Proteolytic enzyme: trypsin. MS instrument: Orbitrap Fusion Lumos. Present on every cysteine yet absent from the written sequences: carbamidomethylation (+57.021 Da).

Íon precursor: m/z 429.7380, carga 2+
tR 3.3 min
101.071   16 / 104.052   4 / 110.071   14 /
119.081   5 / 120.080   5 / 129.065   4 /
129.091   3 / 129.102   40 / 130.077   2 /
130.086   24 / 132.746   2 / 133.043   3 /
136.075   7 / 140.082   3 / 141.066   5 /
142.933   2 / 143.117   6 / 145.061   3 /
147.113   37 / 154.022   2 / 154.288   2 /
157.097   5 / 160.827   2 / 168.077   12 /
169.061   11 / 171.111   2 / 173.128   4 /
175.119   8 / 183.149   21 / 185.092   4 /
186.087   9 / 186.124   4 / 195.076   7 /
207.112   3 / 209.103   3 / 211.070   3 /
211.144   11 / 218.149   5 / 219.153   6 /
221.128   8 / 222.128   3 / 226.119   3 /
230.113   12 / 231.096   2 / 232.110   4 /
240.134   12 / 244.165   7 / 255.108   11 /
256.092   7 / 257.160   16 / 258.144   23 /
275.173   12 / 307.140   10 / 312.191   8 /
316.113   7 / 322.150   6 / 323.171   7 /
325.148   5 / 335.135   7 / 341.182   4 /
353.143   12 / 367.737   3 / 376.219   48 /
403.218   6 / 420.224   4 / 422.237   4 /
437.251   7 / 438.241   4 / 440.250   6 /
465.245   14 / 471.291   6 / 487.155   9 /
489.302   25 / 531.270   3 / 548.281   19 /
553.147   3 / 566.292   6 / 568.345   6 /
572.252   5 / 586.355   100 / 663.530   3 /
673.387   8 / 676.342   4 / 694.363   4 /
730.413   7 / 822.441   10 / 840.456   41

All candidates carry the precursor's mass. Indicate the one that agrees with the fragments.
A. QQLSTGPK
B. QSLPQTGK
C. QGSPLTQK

The answer is C, QGSPLTQK. Number of matched b and y ions: 3 for A, 2 for B and 8 for C.

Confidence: very strong, 99%
Peak assignments: 147.113 y1 | 275.173 y2 | 376.219 y3 | 489.302 y4 | 586.355 y5 | 673.387 y6 | 730.413 y7 | 186.087 b2 | 129.102 y1-18 | 130.086 y1-17 | 257.160 y2-18 | 258.144 y2-17 | 471.291 y4-18 | 568.345 y5-18 | 168.077 b2-18 | 169.061 b2-17 | 255.108 b3-18 | 256.092 b3-17 | 353.143 b4-17 | 465.245 b5-18 | 566.292 b6-18 | 101.071 a1 | 145.061 internal-GS | 157.097 internal-SP-28 | 183.149 internal-PL-28 | 185.092 internal-SP | 211.144 internal-PL | 230.113 internal-TQ | 312.191 internal-PLT | 440.250 internal-PLTQ